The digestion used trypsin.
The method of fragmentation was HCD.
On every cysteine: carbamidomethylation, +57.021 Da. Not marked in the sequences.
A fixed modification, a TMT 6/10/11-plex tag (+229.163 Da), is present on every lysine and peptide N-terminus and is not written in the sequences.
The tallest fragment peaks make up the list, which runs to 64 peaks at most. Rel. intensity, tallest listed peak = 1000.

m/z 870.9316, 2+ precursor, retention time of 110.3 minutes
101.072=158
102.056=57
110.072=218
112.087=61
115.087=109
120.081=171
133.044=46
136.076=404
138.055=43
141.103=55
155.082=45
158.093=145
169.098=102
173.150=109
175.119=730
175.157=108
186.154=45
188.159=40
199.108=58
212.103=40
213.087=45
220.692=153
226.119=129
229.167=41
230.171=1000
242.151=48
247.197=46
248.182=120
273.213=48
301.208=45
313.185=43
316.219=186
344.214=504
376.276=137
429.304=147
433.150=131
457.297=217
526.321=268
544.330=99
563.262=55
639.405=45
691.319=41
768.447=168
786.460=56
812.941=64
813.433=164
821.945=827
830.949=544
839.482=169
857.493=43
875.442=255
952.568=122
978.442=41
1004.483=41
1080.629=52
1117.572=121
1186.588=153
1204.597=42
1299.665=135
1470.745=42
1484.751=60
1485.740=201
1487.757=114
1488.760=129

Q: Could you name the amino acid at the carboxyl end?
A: Arginine, R.

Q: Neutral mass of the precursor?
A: The value is 1739.849 Da, the product of (m/z − 1.00728) and 2.

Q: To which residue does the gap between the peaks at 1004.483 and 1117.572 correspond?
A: The difference is 113.089, which corresponds to leucine or isoleucine (L/I), residue mass 113.084.

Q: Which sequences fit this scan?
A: NLS[Phospho]LEAIQLCDR
Confidence: 99%
Next best: none found

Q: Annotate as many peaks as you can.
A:
175.119: y_1
563.262: y_4
691.319: y_5
875.442: y_7
1004.483: y_8
1117.572: y_9
344.214: b_1
457.297: b_2
158.093: y_1-NH3
433.150: y_3-NH3
1186.588: y_10-H3PO4
1299.665: y_11-H3PO4
526.321: b_3-H3PO4
639.405: b_4-H3PO4
768.447: b_5-H3PO4
839.482: b_6-H3PO4
952.568: b_7-H3PO4
1080.629: b_8-H3PO4
316.219: a_1
429.304: a_2
821.945: p-H3PO4(2+)
242.151: internal-IQ
313.185: internal-AIQ
101.072: imm. Q
102.056: imm. E
112.087: imm. R-NH3
133.044: imm. C(cam)
230.171: cleaved tag

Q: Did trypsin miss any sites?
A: No missed sites.

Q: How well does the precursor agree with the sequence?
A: Against the calculated m/z of 870.9313, the error is +0.4 ppm.